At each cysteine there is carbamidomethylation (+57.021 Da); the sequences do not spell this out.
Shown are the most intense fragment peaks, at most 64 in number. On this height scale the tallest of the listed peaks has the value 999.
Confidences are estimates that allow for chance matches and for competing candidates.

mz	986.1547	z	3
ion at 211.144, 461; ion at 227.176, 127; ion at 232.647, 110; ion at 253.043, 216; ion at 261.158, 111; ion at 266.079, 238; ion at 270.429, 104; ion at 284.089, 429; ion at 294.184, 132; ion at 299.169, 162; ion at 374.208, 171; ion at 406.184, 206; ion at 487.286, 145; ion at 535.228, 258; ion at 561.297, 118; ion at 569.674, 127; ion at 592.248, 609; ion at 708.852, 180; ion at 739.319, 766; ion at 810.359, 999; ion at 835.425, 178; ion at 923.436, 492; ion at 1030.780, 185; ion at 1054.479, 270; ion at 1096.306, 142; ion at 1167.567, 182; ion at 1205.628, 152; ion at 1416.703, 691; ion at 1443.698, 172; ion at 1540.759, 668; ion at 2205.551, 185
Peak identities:
406.184	y3
535.228	y4
592.248	y5
739.319	y6
810.359	y7
923.436	y8
1054.479	y9
1167.567	y10
1443.698	y12
1540.759	y13
299.169	b3
1416.703	b12
211.144	internal LP
374.208	internal PLY
Possible sequences:
  QAVLEAFQQCQLPLYLMLAFGEACR - probable
Modifications: only the fixed ones
Molecular formula: C132H206N34O37S3
Precursor mass error: -0.8 ppm
Organism: Nematostella vectensis
Neutral mass: 2955.442 Da

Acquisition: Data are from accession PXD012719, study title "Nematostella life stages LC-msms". The origin of the sample is Nematostella vectensis. The protease here was trypsin. The mass spectrometer was Q Exactive. These are deconvoluted peaks, so an ion of higher charge, the precursor included, can appear at its 1+ m/z.